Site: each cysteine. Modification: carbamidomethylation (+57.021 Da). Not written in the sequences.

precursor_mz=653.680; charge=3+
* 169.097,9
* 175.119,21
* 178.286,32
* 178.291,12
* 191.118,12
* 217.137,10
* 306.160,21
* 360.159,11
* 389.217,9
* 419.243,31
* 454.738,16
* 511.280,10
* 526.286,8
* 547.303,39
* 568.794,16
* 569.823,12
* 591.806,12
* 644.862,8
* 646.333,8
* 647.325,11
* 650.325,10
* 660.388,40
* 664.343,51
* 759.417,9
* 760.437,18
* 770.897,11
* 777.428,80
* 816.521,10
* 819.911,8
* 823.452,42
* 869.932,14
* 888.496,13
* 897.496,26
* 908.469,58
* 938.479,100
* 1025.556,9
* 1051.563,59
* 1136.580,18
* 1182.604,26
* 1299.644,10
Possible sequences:
1) EHGGIGLIMIDYLQLMR [confident]
Mods: none
Elemental formula: C87H143N23O24S2
Calculated mass: 1958.0118 Da
Cleavages seen: 10 of 16
Protein match: Replicative DNA helicase DnaB (dnaB, Q8X5V3)
Measured neutral mass: 1958.018 Da
Order taken from the database: E1-L7
Peak identities: 175.119 (y1) | 306.160 (y2) | 419.243 (y3) | 547.303 (y4) | 660.388 (y5) | 823.452 (y6) | 938.479 (y7) | 1051.563 (y8) | 526.286 (y8++) | 1182.604 (y9) | 591.806 (y9++) | 664.343 (b7) | 777.428 (b8) | 389.217 (b8++) | 908.469 (b9) | 454.738 (b9++) | 511.280 (b10++) | 1136.580 (b11) | 568.794 (b11++) | 1299.644 (b12) | 650.325 (b12++) | 770.897 (b14++) | 646.333 (b7-H2O) | 759.417 (b8-H2O) | 360.159 (MID internal)

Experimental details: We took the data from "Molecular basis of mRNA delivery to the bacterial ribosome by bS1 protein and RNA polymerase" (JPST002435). The material is from Escherichia coli. Recorded for this sample: fraction: peptide SEC fraction 8. Proteins were subjected to digestion with trypsin. These are HCD spectra acquired on Orbitrap Fusion Lumos.